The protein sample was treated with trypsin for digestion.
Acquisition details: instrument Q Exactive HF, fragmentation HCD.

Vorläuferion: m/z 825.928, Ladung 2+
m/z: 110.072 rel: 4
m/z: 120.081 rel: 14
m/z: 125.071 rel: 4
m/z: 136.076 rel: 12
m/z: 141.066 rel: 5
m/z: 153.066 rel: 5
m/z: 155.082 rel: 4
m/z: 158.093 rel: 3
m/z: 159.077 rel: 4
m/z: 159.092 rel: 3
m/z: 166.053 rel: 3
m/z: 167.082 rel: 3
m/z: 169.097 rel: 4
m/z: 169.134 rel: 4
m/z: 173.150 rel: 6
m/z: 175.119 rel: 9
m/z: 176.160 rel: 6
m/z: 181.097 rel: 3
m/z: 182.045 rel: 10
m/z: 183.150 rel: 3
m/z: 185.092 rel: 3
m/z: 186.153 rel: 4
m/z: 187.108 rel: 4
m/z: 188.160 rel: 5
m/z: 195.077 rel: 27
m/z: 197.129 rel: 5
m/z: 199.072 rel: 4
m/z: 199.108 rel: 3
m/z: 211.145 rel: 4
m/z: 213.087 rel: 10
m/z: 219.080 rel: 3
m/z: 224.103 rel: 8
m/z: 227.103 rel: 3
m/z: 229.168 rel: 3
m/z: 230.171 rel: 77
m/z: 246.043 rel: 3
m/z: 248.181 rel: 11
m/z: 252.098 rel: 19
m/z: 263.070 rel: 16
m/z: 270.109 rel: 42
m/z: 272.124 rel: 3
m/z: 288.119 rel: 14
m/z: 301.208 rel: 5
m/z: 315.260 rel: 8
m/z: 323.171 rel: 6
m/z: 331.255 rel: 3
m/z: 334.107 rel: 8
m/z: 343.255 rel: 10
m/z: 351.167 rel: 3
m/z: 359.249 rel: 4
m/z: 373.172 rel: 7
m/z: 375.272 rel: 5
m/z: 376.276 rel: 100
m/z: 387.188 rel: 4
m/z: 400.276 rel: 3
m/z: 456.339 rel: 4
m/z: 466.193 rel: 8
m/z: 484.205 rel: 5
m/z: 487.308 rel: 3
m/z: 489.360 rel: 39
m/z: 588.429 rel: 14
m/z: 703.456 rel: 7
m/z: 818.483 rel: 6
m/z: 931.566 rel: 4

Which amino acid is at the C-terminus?
That is lysine (K).

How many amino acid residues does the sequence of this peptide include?
13 amino acid residues.

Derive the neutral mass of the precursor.
Evaluating 2 × (m/z − 1.00728) gives 1649.841 Da.

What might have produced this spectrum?
[+42.0106]-STGVDM[+15.9949]ALDDVIK[+229.1629] (secure)

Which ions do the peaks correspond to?
376.276: y1 | 489.360: y2 | 588.429: y3 | 703.456: y4 | 818.483: y5 | 931.566: y6 | 288.119: b3 | 387.188: b4 | 359.249: y1-NH3 | 213.087: b2-H2O | 270.109: b3-H2O | 484.205: b5-H2O | 272.124: int. GVD | 334.107: int. DM[+15.9949]A | 373.172: int. TGVD | 230.171: whole tag

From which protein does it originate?
Uncharacterized protein (EMIHUDRAFT_364165, R1DC59), residues 2 to 14.

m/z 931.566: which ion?
m/z 931.566 is labelled y6, which refers to the last 6 residues (LDDVIK), charge 1+.

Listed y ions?
y1, y2, y3, y4, y5 and y6.

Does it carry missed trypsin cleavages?
Missed cleavages: none.